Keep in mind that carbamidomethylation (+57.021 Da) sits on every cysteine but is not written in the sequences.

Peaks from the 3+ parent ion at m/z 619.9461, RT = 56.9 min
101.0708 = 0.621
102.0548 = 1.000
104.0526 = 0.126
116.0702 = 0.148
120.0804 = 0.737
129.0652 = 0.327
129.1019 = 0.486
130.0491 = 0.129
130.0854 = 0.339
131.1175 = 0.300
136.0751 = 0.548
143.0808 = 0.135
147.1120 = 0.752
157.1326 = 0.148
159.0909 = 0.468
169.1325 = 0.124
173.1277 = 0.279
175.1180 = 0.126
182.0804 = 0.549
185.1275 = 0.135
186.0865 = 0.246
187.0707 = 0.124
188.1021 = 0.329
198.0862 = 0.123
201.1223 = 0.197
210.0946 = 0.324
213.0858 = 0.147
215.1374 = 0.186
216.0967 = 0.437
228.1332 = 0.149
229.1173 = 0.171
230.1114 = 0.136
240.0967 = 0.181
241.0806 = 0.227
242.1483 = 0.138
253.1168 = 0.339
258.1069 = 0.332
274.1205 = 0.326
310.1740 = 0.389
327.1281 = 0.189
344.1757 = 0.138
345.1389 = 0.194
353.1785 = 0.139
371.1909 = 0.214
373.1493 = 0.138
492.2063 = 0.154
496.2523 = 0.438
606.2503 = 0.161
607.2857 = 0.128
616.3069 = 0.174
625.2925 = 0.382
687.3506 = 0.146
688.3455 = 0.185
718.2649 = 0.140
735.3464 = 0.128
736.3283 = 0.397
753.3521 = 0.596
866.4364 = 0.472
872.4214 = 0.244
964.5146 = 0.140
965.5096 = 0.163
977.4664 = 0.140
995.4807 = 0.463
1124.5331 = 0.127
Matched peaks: 147.1120 is y1 | 310.1740 is y2 | 496.2523 is y3 | 625.2925 is y4 | 753.3521 is y5 | 866.4364 is y6 | 995.4807 is y7 | 216.0967 is b2 | 345.1389 is b3 | 492.2063 is b4 | 606.2503 is b5 | 129.1019 is y1-H2O | 130.0854 is y1-NH3 | 607.2857 is y4-H2O | 735.3464 is y5-H2O | 736.3283 is y5-NH3 | 977.4664 is y7-H2O | 198.0862 is b2-H2O | 327.1281 is b3-H2O | 718.2649 is b6-NH3 | 188.1021 is a2 | 230.1114 is internal EQ-CO | 240.0967 is internal EQ-H2O | 242.1483 is internal LQ | 258.1069 is internal EQ | 353.1785 is internal QEL-H2O | 371.1909 is internal QEL | 101.0708 is imm(Q) | 102.0548 is imm(E) | 120.0804 is imm(F) | 136.0751 is imm(Y) | 159.0909 is imm(W)
Peptide candidates:
#1 NTEFNEQELQEWYK (prob. 99%)
Mods: none
Elemental formula: C83H116N20O29
Error: -2.8 ppm
Matched intensity: 64%
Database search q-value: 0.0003
Source protein: Neurocalcin homolog isoform X2 (LOC116305731, A0A6P8J169)
Observed mass: 1856.816 Da
Order not fixed by the main ion series: N1-T2, E6-Q7

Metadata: The sample material stems from Actinia fragacea. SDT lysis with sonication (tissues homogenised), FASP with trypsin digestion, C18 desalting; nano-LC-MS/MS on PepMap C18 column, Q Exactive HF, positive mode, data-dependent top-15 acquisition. Sample conditions: extract: SDT buffer protein extract, trypsin digest. Protein cleavage by trypsin. The spectra come from Q Exactive HF, and fragmentation was by HCD.